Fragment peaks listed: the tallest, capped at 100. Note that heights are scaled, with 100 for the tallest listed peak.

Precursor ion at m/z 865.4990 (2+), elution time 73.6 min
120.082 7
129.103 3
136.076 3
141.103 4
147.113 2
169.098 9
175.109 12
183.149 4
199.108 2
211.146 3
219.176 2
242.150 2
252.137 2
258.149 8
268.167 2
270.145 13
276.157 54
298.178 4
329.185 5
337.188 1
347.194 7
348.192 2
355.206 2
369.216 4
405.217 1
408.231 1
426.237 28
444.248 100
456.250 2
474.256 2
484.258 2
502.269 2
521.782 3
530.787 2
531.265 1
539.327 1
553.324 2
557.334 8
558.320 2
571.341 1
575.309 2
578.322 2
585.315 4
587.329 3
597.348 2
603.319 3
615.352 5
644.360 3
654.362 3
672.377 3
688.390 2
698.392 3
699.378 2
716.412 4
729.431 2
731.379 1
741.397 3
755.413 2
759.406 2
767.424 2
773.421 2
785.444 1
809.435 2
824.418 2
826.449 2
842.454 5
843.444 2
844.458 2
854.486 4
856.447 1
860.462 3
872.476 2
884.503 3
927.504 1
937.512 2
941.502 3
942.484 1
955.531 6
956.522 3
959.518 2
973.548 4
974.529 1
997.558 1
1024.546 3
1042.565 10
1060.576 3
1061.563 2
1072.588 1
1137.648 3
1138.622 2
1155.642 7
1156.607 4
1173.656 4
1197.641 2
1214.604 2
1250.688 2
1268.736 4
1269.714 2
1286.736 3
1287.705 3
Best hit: TPIGSFLGSLSLLPATK(fo)
Assignment confidence: 90%
Formula: C80H132N18O24
Precursor mass error: +10.0 ppm
Intensity explained: 74%
Backbone bonds with an ion: 14 of 16
From protein: Acetyl-CoA acetyltransferase, mitochondrial (ACAT1, P24752)
Location: 50-66
Protein's organism: Homo sapiens
Order taken from the database: T1-P2, I3-G4
Assigned peaks: 444.248 (y4), 276.157 (y2), 426.237 (y4-H2O), 270.145 (int. PAT), 175.109 (y1), 1042.565 (b11-H2O), 169.098 (int. PA), 557.334 (y5), 258.149 (y2-H2O), 347.194 (y3), 1155.642 (b12-H2O), 120.082 (imm. F), 955.531 (b10-H2O), 615.352 (int. PIGSFL), 329.185 (y3-H2O), 842.454 (b9-H2O), 1173.656 (b12), 585.315 (b6-H2O), 1268.736 (b13-H2O), 716.412 (b7), 369.216 (b4), 183.149 (int. PI-CO), 973.548 (b10), 141.103 (int. PA-CO), 1286.736 (b13), 1060.576 (b11), 860.462 (b9), 698.392 (b7-H2O), 211.146 (int. PI), 672.377 (y13-H2O²⁺), 603.319 (b6), 502.269 (int. PIGSF), 456.250 (b5), 755.413 (b8-H2O), 773.421 (b8), 348.192 (int. SFL), 268.167 (int. PIG), 252.137 (int. PAT-H2O), 199.108 (b2), 997.558 (y10-NH3), 539.327 (y5-H2O), 405.217 (int. IGSF)

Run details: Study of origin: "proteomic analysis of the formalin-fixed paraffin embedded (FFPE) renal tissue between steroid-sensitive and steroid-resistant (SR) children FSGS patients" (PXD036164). The material is from Homo sapiens. Sample conditions: material: kidney biopsy, formalin-fixed paraffin-embedded; clinical group: focal segmental glomerulosclerosis (children). Digestion enzyme: trypsin. Instrument used: Q Exactive HF. Fragmentation used: HCD.